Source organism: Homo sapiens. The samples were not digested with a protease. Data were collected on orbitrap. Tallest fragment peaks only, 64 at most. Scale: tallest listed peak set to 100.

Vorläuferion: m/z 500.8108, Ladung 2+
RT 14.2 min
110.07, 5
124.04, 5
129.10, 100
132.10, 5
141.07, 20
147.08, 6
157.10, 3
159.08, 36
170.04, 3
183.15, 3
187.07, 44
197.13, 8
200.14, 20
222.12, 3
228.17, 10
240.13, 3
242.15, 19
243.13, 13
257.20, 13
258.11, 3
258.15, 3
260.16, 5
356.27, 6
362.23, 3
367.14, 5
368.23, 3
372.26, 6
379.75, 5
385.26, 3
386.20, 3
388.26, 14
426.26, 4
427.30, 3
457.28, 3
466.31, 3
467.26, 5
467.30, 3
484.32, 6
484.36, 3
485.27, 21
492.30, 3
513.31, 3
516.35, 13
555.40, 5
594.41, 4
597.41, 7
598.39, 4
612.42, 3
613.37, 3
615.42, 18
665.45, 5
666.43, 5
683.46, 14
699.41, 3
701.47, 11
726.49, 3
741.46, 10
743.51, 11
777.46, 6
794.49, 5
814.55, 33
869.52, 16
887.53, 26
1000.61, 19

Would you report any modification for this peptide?
None.

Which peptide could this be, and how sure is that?
GEAKVKKQL [very strong, 99%]

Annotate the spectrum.
132.10 (y1); 159.08 (a2); 187.07 (b2); 200.14 (internal AK); 228.17 (internal KV); 242.15 (y2-H2O); 243.13 (y2-NH3); 257.20 (internal KK); 258.11 (b3); 260.16 (y2); 356.27 (internal KVK); 362.23 (b7-H2O²⁺); 372.26 (y6²⁺); 385.26 (internal KKQ); 386.20 (b4); 388.26 (y3); 426.26 (b8-H2O²⁺); 427.30 (internal AKVK); 457.28 (a5); 467.26 (b5-H2O); 484.32 (internal VKKQ); 484.36 (internal KVKK); 485.27 (b5); 492.30 (p-NH3²⁺); 516.35 (y4); 598.39 (y5-NH3); 613.37 (b6); 615.42 (y5); 726.49 (y6-NH3); 741.46 (b7); 743.51 (y6); 814.55 (y7); 869.52 (b8); 1000.61 (p)